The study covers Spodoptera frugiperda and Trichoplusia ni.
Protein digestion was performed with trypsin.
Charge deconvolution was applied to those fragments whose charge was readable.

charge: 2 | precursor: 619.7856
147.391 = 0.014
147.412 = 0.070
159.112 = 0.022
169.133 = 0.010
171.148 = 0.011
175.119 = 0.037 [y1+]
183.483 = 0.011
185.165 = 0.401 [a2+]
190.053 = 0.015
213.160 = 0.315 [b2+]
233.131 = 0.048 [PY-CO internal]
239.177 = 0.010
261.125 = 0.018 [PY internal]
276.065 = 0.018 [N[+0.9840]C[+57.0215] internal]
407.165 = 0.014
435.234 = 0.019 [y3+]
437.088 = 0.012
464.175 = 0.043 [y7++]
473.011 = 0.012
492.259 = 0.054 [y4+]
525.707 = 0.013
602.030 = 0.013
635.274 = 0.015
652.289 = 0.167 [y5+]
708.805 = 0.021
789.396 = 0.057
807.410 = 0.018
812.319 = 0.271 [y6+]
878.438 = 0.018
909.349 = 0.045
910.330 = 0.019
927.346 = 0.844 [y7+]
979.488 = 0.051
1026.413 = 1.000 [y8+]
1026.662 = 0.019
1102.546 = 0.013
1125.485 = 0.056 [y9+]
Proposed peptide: LVVN[+0.9840]C[+57.0215]C[+57.0215]GPYR, confident, 99%
Modifications: deamidation on N4, carbamidomethylation on C5 and carbamidomethylation on C6; Formula: C52H83N15O16S2; Bonds covered: 8 of 9; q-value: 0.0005; Taxon: Trichoplusia ni; Measured neutral mass: 1237.557 Da